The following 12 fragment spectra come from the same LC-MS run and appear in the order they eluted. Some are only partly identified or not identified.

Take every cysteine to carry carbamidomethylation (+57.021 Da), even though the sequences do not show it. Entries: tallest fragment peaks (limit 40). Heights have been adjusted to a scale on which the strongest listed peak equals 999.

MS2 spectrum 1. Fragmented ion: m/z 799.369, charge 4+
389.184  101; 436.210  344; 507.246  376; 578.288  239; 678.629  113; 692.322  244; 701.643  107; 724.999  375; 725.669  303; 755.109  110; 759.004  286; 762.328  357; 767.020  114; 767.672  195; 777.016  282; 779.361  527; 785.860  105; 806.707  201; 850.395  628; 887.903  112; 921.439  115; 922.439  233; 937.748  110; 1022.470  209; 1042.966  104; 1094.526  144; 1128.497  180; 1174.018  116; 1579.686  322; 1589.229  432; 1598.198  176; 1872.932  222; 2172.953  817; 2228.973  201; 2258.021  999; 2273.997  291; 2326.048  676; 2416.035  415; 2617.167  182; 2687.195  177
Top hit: AASTSGASSSSRSNSRAYSASQATAASNAASSSR
Conf.: 60%
Precursor neutral mass: 3193.447 Da
Ion assignments: {"y4": 436.210, "y5": 507.246, "y6": 578.288, "y7": 692.322, "y8": 779.361, "y9": 850.395, "y10": 921.439, "y11": 1022.470, "b23": 2172.953, "b23(3+)": 724.999, "b24": 2273.997, "b28": 2617.167, "y8-NH3": 762.328, "b22-NH3(2+)": 1042.966, "b24-H2O(2+)": 1128.497}

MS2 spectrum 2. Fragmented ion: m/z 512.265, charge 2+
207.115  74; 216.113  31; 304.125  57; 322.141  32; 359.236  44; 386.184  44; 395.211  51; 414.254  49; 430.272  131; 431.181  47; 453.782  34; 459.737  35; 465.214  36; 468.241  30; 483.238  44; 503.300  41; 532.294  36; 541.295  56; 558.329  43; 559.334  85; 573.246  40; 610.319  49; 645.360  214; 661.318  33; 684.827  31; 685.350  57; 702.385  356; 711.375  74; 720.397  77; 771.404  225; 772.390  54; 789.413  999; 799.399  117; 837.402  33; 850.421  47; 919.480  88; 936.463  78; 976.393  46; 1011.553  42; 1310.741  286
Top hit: SFSGSQAAIR
Conf.: 99%
Modified residues: none | Calculated mass: 1022.5145 Da | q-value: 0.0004 | Precursor neutral mass: 1022.515 Da
Ion assignments: {"y3": 359.236, "y4": 430.272, "y5": 558.329, "y6": 645.360, "y7": 702.385, "y8": 789.413, "y8(2+)": 395.211, "y7-NH3": 685.350, "y8-H2O": 771.404, "y8-NH3": 772.390, "y9-H2O(2+)": 459.737, "b3-H2O": 304.125}

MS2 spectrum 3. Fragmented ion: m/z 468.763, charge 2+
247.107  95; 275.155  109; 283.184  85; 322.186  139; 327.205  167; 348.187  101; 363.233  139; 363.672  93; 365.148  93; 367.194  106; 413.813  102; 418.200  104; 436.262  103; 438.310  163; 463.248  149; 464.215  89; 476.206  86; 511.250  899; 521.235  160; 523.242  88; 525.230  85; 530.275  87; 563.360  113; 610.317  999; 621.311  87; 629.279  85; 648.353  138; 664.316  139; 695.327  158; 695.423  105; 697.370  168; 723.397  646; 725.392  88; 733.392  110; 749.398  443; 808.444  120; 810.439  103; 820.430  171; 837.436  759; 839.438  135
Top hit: VNIVYSNK
Conf.: 99%
Modified residues: none | Calculated mass: 935.5076 Da | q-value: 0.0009 | Precursor neutral mass: 935.511 Da
Ion assignments: {"y3": 348.187, "y4": 511.250, "y5": 610.317, "y6": 723.397, "y7": 837.436, "b3": 327.205, "y7-NH3": 820.430, "internal VYSN": 464.215}

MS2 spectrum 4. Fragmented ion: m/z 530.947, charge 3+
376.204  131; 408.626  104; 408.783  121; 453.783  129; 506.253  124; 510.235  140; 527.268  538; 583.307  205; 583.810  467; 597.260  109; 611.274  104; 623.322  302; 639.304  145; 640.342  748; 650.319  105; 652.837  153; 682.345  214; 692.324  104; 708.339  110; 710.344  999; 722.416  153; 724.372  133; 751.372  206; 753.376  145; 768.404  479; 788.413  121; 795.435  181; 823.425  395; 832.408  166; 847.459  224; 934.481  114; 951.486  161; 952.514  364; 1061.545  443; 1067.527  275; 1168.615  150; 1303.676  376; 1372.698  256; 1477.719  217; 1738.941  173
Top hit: LSSHVDAIQLTHNR
Conf.: 99%
Modified residues: none | Calculated mass: 1589.8274 Da | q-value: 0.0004 | Precursor neutral mass: 1589.819 Da
Ion assignments: {"y4": 527.268, "y5": 640.342, "y6": 768.404, "y8": 952.514, "y10(2+)": 583.810, "y11": 1303.676, "y13": 1477.719, "b6": 639.304, "b7": 710.344, "b8": 823.425, "b9": 951.486, "b11(2+)": 583.307, "y4-NH3": 510.235, "y5-NH3": 623.322, "y6-NH3": 751.372, "y12-H2O": 1372.698, "b7-H2O": 692.324, "a7": 682.345}

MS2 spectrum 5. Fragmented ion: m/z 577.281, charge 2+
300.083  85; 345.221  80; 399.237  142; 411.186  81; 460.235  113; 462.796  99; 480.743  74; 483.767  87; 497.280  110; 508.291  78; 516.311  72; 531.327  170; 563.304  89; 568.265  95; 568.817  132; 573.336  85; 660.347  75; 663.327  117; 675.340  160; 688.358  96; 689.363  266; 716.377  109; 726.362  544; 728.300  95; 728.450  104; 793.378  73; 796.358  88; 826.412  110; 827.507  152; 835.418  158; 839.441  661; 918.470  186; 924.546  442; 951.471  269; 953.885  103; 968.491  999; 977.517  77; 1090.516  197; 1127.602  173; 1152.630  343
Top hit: GQEIYDTISK
Conf.: 90%
Modified residues: none | Calculated mass: 1152.5663 Da | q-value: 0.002 | Precursor neutral mass: 1152.547 Da
Ion assignments: {"y5": 563.304, "y6": 726.362, "y7": 839.441, "y8": 968.491, "y8-NH3": 951.471, "b4-NH3": 411.186}

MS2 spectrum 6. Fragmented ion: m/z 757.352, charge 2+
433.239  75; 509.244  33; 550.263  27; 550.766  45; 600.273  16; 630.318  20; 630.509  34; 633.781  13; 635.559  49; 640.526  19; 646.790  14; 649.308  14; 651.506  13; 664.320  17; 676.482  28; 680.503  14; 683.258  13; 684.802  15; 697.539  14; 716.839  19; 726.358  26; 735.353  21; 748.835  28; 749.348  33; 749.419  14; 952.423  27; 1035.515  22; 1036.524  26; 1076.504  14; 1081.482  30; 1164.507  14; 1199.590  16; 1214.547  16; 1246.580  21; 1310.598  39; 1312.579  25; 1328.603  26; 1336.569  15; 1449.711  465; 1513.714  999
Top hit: WIDM(+15.99)RFTDTQGK
Conf.: 90%
Modified residues: oxidation on M4 | Calculated mass: 1512.7031 Da | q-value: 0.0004 | Precursor neutral mass: 1512.689 Da
Ion assignments: {"y4": 433.239, "y6": 649.308, "y9(2+)": 550.263, "y10": 1214.547, "y11(2+)": 664.320, "b8": 1081.482, "b10": 1310.598, "y9-CH4SO": 1035.515, "b9-H2O": 1164.507, "b10-CH4SO": 1246.580, "b10-H2O(2+)": 646.790, "precursor-NH3(2+)": 748.835, "precursor": 1513.714, "y9-CH4SO isotope": 1036.524}

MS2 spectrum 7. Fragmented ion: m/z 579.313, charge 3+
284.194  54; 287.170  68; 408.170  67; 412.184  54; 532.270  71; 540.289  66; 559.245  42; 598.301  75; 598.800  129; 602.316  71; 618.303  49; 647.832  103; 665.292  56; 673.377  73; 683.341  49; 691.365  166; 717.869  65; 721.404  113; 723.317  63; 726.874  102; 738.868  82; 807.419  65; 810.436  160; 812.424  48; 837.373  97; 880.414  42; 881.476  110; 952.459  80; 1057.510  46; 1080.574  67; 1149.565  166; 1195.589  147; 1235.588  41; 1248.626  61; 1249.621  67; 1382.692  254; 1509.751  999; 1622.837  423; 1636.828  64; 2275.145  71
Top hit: ILGASVDQAAHAQLVDK
Conf.: 99%
Modified residues: none | Calculated mass: 1734.9264 Da | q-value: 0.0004 | Precursor neutral mass: 1734.917 Da
Ion assignments: {"y6": 673.377, "y7": 810.436, "y8": 881.476, "y10": 1080.574, "y11": 1195.589, "y11(2+)": 598.301, "y12(2+)": 647.832, "y13(2+)": 691.365, "y14(2+)": 726.874, "y15": 1509.751, "y16": 1622.837, "b3": 284.194, "b11(2+)": 532.270, "y14-H2O(2+)": 717.869}

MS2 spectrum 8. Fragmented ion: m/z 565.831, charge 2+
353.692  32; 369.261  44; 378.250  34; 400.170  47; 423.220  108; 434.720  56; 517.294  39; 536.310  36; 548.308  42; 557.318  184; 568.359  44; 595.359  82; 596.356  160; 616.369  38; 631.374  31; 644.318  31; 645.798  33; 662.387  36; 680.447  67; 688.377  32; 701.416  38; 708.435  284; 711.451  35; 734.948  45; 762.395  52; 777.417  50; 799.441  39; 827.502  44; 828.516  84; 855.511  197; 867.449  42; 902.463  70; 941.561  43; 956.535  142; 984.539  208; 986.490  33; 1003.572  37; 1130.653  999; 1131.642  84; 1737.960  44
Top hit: RVLPELFEK
Conf.: 99%
Modified residues: none | Calculated mass: 1129.6495 Da | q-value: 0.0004 | Precursor neutral mass: 1129.647 Da
Ion assignments: {"y3": 423.220, "y4": 536.310, "y6": 762.395, "b3": 369.261, "b5": 595.359, "b6": 708.435, "b7": 855.511, "b8": 984.539, "y8-H2O": 956.535, "a6": 680.447, "precursor-NH3(2+)": 557.318, "precursor": 1130.653}

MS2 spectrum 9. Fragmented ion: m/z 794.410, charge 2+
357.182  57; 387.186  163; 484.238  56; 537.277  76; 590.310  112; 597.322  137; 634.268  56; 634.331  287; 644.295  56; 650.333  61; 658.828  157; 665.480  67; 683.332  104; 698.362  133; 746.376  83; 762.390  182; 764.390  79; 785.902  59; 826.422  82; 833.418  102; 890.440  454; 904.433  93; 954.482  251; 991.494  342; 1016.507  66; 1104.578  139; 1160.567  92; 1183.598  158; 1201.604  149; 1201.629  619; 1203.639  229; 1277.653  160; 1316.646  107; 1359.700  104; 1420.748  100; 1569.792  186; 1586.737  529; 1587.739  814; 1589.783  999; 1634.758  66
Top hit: ASIDPLTGAQPYQAR
Conf.: 99%
Modified residues: none | Calculated mass: 1586.8053 Da | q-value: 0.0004 | Precursor neutral mass: 1586.805 Da
Ion assignments: {"y4": 537.277, "y5": 634.331, "y6": 762.390, "y7": 833.418, "y8": 890.440, "y9": 991.494, "y10": 1104.578, "y11": 1201.629, "y12": 1316.646, "y12(2+)": 658.828, "b4": 387.186, "b5": 484.238, "b6": 597.322, "b7": 698.362, "b9": 826.422, "b10": 954.482, "y3-NH3": 357.182, "precursor-NH3(2+)": 785.902}

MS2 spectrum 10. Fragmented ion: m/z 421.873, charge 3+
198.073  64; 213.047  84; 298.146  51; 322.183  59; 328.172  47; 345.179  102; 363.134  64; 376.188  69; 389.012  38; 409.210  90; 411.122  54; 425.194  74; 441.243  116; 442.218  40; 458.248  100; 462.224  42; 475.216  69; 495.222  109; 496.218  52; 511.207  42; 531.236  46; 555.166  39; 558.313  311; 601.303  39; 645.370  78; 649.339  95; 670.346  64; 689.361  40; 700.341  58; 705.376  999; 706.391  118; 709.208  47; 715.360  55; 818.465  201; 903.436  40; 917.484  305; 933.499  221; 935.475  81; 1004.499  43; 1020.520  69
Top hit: EGGSDLFVHFR
Conf.: 99%
Modified residues: none | Calculated mass: 1262.6044 Da | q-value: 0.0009 | Precursor neutral mass: 1262.597 Da
Ion assignments: {"y2": 322.183, "y4": 558.313, "y5": 705.376, "y6": 818.465, "y7": 933.499, "y8": 1020.520, "y3-NH3": 442.218, "y7-H2O(2+)": 458.248, "internal DLF": 376.188}

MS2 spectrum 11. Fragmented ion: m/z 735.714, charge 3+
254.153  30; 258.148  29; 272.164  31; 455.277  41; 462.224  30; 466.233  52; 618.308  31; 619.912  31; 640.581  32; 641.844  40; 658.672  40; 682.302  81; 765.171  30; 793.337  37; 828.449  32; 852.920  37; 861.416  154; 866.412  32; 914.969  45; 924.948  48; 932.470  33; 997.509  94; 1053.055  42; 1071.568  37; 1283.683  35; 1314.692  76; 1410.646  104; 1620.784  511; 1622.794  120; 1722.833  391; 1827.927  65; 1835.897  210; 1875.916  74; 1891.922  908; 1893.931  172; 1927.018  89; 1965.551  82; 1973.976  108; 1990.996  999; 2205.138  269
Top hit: TLVGLTPIRESDIQSEAM(+15.99)TK
Conf.: 90%
Modified residues: oxidation on M18 | Calculated mass: 2204.1358 Da | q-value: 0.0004 | Precursor neutral mass: 2204.120 Da
Ion assignments: {"y4": 466.233, "y6": 682.302, "y8(2+)": 462.224, "y12": 1410.646, "y14": 1620.784, "y15(2+)": 861.416, "y17": 1891.922, "y18": 1990.996, "b12(2+)": 641.844, "y6-CH4SO": 618.308, "y7-NH3": 793.337, "y17-CH4SO": 1827.927, "y18-NH3": 1973.976, "precursor": 2205.138}

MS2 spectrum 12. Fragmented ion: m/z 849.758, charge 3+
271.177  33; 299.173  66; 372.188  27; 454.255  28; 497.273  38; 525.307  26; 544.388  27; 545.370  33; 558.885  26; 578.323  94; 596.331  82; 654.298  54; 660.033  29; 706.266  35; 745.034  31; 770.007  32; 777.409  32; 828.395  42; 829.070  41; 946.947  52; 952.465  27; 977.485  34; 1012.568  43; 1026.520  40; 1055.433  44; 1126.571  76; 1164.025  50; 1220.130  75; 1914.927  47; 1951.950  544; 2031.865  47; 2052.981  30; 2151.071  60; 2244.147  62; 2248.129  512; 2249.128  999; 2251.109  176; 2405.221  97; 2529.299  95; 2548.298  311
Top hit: AAGVPTVPGSDGPLSDNPDEIRAIAK
Conf.: 60%
Precursor neutral mass: 2546.252 Da
Ion assignments: {"y9": 1012.568, "y19": 1951.950, "y22": 2249.128, "y24": 2405.221, "b4": 299.173, "b6": 497.273, "b7": 596.331, "b11": 952.465, "y5-NH3(2+)": 271.177, "b7-H2O": 578.323}

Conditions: Peptides were generated by digestion with trypsin. Acquisition was done on timsTOF Pro.